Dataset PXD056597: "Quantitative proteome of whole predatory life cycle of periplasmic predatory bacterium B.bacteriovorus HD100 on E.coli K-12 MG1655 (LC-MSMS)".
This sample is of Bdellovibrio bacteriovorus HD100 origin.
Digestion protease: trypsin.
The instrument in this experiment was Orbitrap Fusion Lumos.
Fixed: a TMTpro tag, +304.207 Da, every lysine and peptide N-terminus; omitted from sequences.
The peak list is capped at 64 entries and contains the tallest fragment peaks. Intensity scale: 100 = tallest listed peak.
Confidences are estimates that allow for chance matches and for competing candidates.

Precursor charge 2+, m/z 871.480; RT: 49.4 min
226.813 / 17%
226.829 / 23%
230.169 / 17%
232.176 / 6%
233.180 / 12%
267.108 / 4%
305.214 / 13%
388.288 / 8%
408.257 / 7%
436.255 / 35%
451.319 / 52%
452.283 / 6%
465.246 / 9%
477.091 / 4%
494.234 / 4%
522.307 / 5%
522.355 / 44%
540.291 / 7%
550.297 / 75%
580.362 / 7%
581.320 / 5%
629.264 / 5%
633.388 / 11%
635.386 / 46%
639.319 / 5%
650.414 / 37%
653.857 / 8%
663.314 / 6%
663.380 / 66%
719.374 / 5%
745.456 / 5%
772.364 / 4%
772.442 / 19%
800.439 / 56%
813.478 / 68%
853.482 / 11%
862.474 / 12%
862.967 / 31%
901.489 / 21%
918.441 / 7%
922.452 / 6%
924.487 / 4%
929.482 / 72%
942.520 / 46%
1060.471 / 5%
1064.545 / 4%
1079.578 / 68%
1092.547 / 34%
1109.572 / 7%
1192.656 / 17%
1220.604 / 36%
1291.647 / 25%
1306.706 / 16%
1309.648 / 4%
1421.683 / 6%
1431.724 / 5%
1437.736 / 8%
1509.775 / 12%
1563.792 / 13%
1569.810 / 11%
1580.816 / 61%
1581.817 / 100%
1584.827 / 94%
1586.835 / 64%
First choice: MNIHEYQAK
Chance of being right: 0.50
Not ruled out: MNLHEYQAK, 0.50
Neutral mass: 1740.945 Da
Fragment ions under the best match: internal HE 267.108 | cleaved tag 305.214 | a1 408.257 | b1 436.255 | y1 451.319 | b5^2+ 465.246 | internal NIHE 494.234 | a2 522.307 | y2 522.355 | y6^2+ 540.291 | b2 550.297 | y3-NH3 633.388 | a3 635.386 | y3 650.414 | y8^2+ 653.857 | b3 663.380 | a4 772.442 | b4 800.439 | y4 813.478 | precursor-H2O^2+ 862.474 | precursor-NH3^2+ 862.967 | a5 901.489 | b5 929.482 | y5 942.520 | a6 1064.545 | y6 1079.578 | b6 1092.547 | y7 1192.656 | b7 1220.604 | b8 1291.647 | y8 1306.706